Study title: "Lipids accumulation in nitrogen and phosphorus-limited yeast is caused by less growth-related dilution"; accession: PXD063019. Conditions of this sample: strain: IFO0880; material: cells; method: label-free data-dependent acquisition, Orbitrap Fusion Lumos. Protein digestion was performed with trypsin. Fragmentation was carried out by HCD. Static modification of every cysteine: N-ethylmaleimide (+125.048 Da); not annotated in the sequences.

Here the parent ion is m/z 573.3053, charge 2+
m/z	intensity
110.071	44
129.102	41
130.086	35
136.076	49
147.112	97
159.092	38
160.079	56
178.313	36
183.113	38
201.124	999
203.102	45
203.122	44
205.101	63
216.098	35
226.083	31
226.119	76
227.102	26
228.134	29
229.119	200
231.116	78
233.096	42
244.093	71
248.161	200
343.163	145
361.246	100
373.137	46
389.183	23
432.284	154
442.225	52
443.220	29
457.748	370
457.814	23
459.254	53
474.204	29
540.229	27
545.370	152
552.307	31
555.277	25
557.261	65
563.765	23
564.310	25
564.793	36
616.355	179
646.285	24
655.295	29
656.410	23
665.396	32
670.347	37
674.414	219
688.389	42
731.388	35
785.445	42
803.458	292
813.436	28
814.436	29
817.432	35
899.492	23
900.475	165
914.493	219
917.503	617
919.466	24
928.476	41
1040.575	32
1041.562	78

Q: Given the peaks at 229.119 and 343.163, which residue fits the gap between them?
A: A gap of 114.044 fits asparagine (N), residue mass 114.043.

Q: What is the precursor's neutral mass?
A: Evaluating 2 × (m/z − 1.00728) gives 1144.596 Da.

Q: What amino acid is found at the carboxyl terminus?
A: Lysine, written K.

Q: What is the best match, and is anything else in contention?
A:
1) DLNEELAITK (99%)

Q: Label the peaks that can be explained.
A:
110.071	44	unknown
129.102	41	y1-H2O
130.086	35	y1-NH3
136.076	49	unknown
147.112	97	y1
159.092	38	unknown
160.079	56	unknown
178.313	36	unknown
183.113	38	unknown
201.124	999	a2
203.102	45	unknown
203.122	44	unknown
205.101	63	unknown
216.098	35	NE-CO internal
226.083	31	NE-H2O internal
226.119	76	unknown
227.102	26	unknown
228.134	29	LN internal
229.119	200	b2
231.116	78	unknown
233.096	42	unknown
244.093	71	NE internal
248.161	200	y2
343.163	145	b3
361.246	100	y3
373.137	46	NEE internal
389.183	23	unknown
432.284	154	y4
442.225	52	unknown
443.220	29	EELA internal
457.748	370	unknown
457.814	23	unknown
459.254	53	y8++
474.204	29	unknown
540.229	27	unknown
545.370	152	y5
552.307	31	unknown
555.277	25	unknown
557.261	65	unknown
563.765	23	unknown
564.310	25	parent-H2O++
564.793	36	parent-NH3++
616.355	179	unknown
646.285	24	unknown
655.295	29	unknown
656.410	23	y6-H2O
665.396	32	unknown
670.347	37	unknown
674.414	219	y6
688.389	42	unknown
731.388	35	unknown
785.445	42	y7-H2O
803.458	292	y7
813.436	28	unknown
814.436	29	unknown
817.432	35	unknown
899.492	23	y8-H2O
900.475	165	y8-NH3
914.493	219	unknown
917.503	617	y8
919.466	24	unknown
928.476	41	unknown
1040.575	32	unknown
1041.562	78	unknown

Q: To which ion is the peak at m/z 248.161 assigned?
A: m/z 248.161: y2, the last 2 residues (TK), charge 1+.